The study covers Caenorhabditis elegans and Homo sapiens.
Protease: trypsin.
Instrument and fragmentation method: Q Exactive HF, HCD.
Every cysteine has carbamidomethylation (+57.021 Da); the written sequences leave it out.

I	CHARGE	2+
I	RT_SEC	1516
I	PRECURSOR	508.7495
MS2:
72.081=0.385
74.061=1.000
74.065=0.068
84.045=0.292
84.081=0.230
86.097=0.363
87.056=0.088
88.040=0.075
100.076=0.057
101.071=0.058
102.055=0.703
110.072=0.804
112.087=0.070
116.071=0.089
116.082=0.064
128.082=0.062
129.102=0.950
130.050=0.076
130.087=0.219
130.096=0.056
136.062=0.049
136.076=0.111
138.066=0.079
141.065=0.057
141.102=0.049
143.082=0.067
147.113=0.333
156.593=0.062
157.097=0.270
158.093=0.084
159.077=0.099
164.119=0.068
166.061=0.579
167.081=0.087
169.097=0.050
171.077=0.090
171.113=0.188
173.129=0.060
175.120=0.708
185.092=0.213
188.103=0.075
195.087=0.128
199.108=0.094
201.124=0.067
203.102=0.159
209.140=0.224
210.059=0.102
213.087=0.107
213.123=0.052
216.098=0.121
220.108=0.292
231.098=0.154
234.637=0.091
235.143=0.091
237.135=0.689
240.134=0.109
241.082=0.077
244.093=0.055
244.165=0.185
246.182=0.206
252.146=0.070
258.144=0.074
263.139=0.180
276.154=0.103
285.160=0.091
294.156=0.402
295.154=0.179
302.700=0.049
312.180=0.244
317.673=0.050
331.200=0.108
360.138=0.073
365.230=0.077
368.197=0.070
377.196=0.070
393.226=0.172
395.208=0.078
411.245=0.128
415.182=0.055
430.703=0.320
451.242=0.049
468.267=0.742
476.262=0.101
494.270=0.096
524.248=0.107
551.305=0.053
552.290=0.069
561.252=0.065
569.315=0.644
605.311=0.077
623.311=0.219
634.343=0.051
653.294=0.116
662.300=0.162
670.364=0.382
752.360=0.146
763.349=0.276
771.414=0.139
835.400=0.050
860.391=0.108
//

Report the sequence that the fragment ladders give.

The neutral mass calculated from the precursor m/z 508.7495 and charge 2+ is 1015.484 Da.

The y series goes from the C-terminus, and its starting value is water plus a proton (19.018):
y1 147.113: +128.095 = K
y2 244.165: +97.052 = P
y3 331.200: +87.035 = S
y5 561.252: +230.052 = a mass that would fit D + D
y6 662.300: +101.048 = T
y7 763.349: +101.049 = T
Last y ion to MH+: 253.14 = tentatively P + R, order unknown

Sequence with mass gaps: <253.14>TT<230.052>SPK.

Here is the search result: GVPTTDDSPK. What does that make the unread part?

GVP accounts for the 253.14 gap (calc. 253.143).
DD accounts for the 230.052 gap (calc. 230.054).
Its calculated mass is 1015.482 Da, and the precursor gives 1015.484.

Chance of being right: 99%
Fragment ions: 72.081 imm. V | 74.061 imm. T | 84.081 imm. K-NH3 | 88.040 imm. D | 129.102 a2 | 130.087 y1-NH3 | 147.113 y1 | 157.097 b2 | 244.165 y2 | 331.200 y3 | 430.703 y8 2+ | 561.252 y5 | 662.300 y6 | 763.349 y7